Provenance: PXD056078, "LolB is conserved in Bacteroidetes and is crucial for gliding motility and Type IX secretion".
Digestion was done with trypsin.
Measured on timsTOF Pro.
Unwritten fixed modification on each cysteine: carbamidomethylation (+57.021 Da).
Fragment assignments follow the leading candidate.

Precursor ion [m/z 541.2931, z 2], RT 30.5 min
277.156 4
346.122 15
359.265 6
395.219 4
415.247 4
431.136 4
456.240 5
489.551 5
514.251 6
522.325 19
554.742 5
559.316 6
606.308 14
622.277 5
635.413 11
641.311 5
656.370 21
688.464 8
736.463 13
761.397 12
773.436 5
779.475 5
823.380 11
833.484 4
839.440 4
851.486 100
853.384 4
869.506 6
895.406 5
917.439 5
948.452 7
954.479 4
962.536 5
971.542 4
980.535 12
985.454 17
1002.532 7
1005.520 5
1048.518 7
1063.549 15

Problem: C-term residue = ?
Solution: Lysine (K).

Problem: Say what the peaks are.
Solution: 359.265 y3, 522.325 y4, 635.413 y5, 736.463 y6, 851.486 y7, 980.535 y8, 346.122 b3, 833.484 y7-H2O, 962.536 y8-H2O, 277.156 internal-IY

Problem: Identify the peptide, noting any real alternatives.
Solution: {"TEDTIYLVK": "confident, 99%"}